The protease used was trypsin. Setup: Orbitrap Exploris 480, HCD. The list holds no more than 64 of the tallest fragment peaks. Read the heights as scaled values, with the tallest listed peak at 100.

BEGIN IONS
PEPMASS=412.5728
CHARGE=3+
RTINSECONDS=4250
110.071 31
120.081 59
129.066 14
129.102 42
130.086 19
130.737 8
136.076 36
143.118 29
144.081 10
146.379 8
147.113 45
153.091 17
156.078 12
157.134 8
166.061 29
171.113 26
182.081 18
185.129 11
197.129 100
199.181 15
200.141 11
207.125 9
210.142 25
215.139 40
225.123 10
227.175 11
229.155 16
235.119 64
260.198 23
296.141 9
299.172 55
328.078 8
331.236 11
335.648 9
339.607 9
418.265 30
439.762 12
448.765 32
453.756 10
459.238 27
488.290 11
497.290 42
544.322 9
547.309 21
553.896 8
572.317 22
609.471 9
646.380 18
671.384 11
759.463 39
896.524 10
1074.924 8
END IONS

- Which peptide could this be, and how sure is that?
  1. ELPHLVESALK, probability 0.99

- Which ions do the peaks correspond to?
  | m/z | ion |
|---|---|
| 147.113 | y1 |
| 260.198 | y2 |
| 331.236 | y3 |
| 418.265 | y4 |
| 547.309 | y5 |
| 646.380 | y6 |
| 759.463 | y7 |
| 896.524 | y8 |
| 448.765 | y8^2 |
| 497.290 | y9^2 |
| 129.102 | y1-H2O |
| 130.086 | y1-NH3 |
| 439.762 | y8-H2O^2 |
| 488.290 | y9-H2O^2 |
| 225.123 | b2-H2O |
| 459.238 | b4-H2O |
| 572.317 | b5-H2O |
| 671.384 | b6-H2O |
| 215.139 | a2 |
| 110.071 | immonium H |

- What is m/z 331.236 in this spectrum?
  The peak at m/z 331.236 comes from y3, that is, the last 3 residues (ALK), charge 1+.

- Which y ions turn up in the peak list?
  y1, y2, y3, y4, y5, y6, y7, y8 and y9.

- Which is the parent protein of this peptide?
  Vitellogenin 3, phosvitinless isoform X1 (vtg3, A0AC58GPD5), residues 55 to 65.